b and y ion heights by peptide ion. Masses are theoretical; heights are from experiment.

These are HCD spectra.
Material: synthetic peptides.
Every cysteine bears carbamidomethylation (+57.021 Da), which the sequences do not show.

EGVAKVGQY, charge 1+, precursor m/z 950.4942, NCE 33
187.071 22 b2+
286.140 79 b3+
310.140 2 y2+
357.177 47 b4+
466.230 4 y4+
485.272 33 b5+
584.340 100 b6+
594.325 44 y5+
641.362 22 b7+
665.362 26 y6+
769.420 19 b8+

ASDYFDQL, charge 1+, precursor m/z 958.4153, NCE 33
159.076 7 b2+
260.160 12 y2+
274.103 100 b3+
375.187 7 y3+
437.167 27 b4+
522.256 3 y4+
584.235 10 b5+
699.262 7 b6+

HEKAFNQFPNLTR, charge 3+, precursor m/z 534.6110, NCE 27
175.119 2 y1+
267.109 3 b2+
276.167 1 y2+
300.677 21 y5++
307.158 1 b5++
364.180 4 b6++
374.211 5 y6++
389.251 2 y3+
395.204 1 b3+
428.209 8 b7++
466.241 1 b4+
495.262 1 y8++
501.743 15 b8++
503.294 6 y4+
550.270 1 b9++
600.346 100 y5+
607.291 1 b10++
613.309 3 b5+
663.833 1 b11++
668.362 2 y11++
714.357 1 b12++
727.352 2 b6+
732.883 3 y12++
747.415 14 y6+
855.411 3 b7+
875.473 3 y7+
989.516 1 y8+
1002.479 3 b8+

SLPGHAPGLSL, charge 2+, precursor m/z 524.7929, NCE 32
110.071 5 imm H
132.102 41 y1+
201.123 49 b2+
219.134 100 y2+
282.150 1 b6++
298.176 1 b3+
332.218 2 y3+
355.198 6 b4+
359.188 35 b8++
389.239 1 y4+
415.730 24 b9++
424.735 79 y9++
459.246 1 b10++
481.277 1 y10++
486.292 71 y5+
492.257 4 b5+
557.329 15 y6+
563.294 19 b6+
660.346 1 b7+
694.388 6 y7+
717.368 39 b8+
751.410 4 y8+
830.452 23 b9+
848.462 81 y9+
917.484 5 b10+

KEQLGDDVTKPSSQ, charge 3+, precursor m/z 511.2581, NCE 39
147.076 38 y1+
234.108 28 y2+
258.145 9 b2+
321.140 8 y3+
386.203 24 b3+
418.193 100 y4+
499.287 18 b4+
546.288 22 y5+
556.309 10 b5+
647.336 50 y6+
671.336 18 b6+
746.404 4 y7+
786.363 75 b7+
885.431 5 b8+
986.479 5 b9+

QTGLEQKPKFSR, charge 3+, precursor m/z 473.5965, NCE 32
175.119 7 y1+
230.114 4 b2+
262.151 5 y2+
269.161 1 y4++
287.135 1 b3+
317.687 24 y5++
381.735 11 y6++
400.219 1 b4+
409.219 17 y3+
445.764 13 y7++
510.285 33 y8++
537.314 11 y4+
566.827 10 y9++
595.338 47 y10++
622.835 1 b11++
634.367 100 y5+
645.862 13 y11++
762.462 10 y6+
890.521 4 y7+
1019.563 3 y8+

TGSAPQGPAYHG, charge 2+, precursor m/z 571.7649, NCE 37
159.076 49 b2+
213.098 69 y2+
246.108 62 b3+
317.146 6 b4+
376.162 20 y3+
413.696 53 y8++
414.198 18 b5+
447.199 4 y4+
544.251 30 y5+
601.273 92 y6+
729.331 13 y7+
826.384 100 y8+
897.421 6 y9+
984.453 3 y10+
1041.475 3 y11+

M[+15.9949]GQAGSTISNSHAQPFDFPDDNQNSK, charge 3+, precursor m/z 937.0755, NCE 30
147.113 9 y1+
205.064 36 b2+
333.123 100 b3+
348.188 8 y3+
404.160 37 b4+
461.181 6 b5+
476.246 6 y4+
590.289 33 y5+
693.807 9 b14++
705.316 33 y6+
712.310 27 y12++
776.339 8 y13++
873.381 26 b17++
917.396 84 y8+
1024.441 40 y18++
1064.464 68 y9+
1080.983 11 y19++
1131.506 27 y20++
1175.023 22 y21++
1179.491 24 y10+
1203.533 79 y22++
1239.052 73 y23++
1331.592 7 y25++
1386.607 8 b14+
1423.612 68 y12+

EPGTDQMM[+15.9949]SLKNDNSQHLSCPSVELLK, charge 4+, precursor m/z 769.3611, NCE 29
147.113 56 y1+
227.103 11 b2+
260.197 39 y2+
373.281 17 y3+
393.242 9 y7++
502.324 19 y4+
641.845 43 y11++
772.716 26 y20+++
785.477 56 y7+
806.412 25 y14++
816.396 59 y21+++
859.082 30 y22+++
863.925 8 y15++
897.424 100 y23+++
920.947 19 y16++
931.107 10 y24+++
945.507 30 y8+
950.114 45 y25+++
982.465 14 y26+++
984.994 27 y17++
1032.539 94 y9+
1085.052 14 y19++
1145.623 38 y10+
1282.682 11 y11+

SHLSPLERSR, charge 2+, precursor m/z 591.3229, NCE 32
175.119 18 y1+
225.098 100 b2+
262.151 7 y2+
338.182 47 b3+
379.219 4 y6++
418.252 12 y3+
422.735 10 y7++
425.214 21 b4+
479.277 16 y8++
547.807 16 y9++
757.432 31 y6+
844.464 27 y7+
920.495 4 b8+
957.548 23 y8+

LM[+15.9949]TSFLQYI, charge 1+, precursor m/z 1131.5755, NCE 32
132.102 10 y1+
261.127 100 b2+
295.165 16 y2+
362.174 57 b3+
596.275 30 b5+
709.359 10 b6+
837.417 10 b7+

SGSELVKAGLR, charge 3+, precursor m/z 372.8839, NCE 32
145.061 34 b2+
175.119 23 y1+
208.634 1 y4++
232.093 4 b3+
272.682 17 y5++
288.203 3 y2+
322.216 9 y6++
345.224 32 y3+
361.135 3 b4+
378.758 15 y7++
416.262 94 y4+
443.279 7 y8++
474.219 1 b5+
486.795 13 y9++
515.306 17 y10++
544.357 100 y5+
573.288 1 b6+
643.425 55 y6+
756.509 20 y7+
885.552 3 y8+

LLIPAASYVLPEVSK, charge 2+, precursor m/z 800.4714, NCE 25
147.113 5 y1+
227.175 41 b2+
234.145 5 y2+
340.259 13 b3+
559.309 12 y5+
579.386 3 b6+
630.845 100 y12++
672.393 8 y6+
687.387 19 y13++
771.461 6 y7+
934.524 4 y8+
1021.556 9 y9+
1092.594 7 y10+
1163.631 4 y11+
1260.683 46 y12+